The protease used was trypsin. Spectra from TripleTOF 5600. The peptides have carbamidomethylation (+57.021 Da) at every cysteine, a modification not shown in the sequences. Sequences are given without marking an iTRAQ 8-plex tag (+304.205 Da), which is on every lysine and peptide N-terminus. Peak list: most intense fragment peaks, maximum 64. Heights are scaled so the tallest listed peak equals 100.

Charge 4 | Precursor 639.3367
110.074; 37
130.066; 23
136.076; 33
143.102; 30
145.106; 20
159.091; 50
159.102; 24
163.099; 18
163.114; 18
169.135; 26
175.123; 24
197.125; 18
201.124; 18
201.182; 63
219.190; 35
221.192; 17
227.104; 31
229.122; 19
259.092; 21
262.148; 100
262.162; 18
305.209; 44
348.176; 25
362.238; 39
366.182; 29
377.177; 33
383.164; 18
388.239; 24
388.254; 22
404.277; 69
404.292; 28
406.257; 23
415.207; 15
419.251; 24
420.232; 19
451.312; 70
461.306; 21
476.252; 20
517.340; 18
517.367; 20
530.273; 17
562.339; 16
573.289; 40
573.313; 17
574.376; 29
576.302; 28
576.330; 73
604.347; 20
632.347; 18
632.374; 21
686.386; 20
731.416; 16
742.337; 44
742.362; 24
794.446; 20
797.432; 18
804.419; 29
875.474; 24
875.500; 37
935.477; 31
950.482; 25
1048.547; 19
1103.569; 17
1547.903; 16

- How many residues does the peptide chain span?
  The peptide is 17 residues long.

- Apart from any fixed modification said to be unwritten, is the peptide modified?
  Negative.

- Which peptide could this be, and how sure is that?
  GVDPMMLLHDLPHVEDK (firm, 99%)

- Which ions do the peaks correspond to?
  m/z 110.074: imm H
m/z 362.238: b1+
m/z 451.312: y1+
m/z 461.306: b2+
m/z 576.330: b3+
m/z 794.446: y4+
m/z 804.419: b5+
m/z 935.477: b6+
m/z 1048.547: b7+

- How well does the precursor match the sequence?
  Calc. m/z 639.3459, error -14.4 ppm.

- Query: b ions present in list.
  b1, b2, b3, b5, b6 and b7.

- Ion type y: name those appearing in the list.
  y1 and y4.

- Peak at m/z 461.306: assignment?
  The ion at m/z 461.306 is b2+, corresponding to the first 2 residues (GV), charge 1+.